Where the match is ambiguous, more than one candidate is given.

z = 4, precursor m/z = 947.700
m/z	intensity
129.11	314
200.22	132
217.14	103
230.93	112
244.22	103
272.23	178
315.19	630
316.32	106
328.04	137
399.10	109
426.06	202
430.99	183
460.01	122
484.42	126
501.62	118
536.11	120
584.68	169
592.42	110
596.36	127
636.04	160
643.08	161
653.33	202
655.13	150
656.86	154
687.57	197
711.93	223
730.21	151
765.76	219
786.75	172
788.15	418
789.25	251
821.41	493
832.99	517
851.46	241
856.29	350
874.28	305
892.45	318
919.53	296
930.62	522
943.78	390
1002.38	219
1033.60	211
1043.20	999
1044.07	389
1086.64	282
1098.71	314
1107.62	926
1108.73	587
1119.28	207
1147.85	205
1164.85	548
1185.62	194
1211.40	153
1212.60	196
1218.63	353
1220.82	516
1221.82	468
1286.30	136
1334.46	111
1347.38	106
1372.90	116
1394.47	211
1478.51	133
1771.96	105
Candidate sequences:
  KQGEESGSAQDTENLEGETVEFQEDKTPAPLQPAK (90%)
Molecular formula: C159H251N43O64; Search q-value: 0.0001; Protein: Protein LYRIC isoform X1 (mtdh.L, A0A1L8FZL5); Residues: 474-508
Labelled peaks: y3 (315.19), y6 (653.33), y8 (821.41), y13(2+) (711.93), y19(2+) (1043.20), y20(2+) (1107.62), b9 (874.28), b10 (1002.38), b10(2+) (501.62), b12 (1218.63), b13 (1347.38), b15(2+) (788.15), y10-17 (1033.60), b9-18 (856.29), b2(2+) or y1-18 (129.11), b4-17 or y4-17 (426.06), y22-17(2+) or y22-18(2+) (1212.60), y34(3+) or y22(2+) (1220.82)

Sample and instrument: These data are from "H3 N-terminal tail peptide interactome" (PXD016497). The analysed material came from Xenopus laevis. Sample conditions: material: egg extract; extract: biotinylated H3.3 N-terminal tail peptide pull-down, streptavidin beads. Proteins were proteolysed with trypsin. Acquisition: HCD on Orbitrap Fusion. Low-resolution MS/MS; allow 0.5 m/z on fragment masses.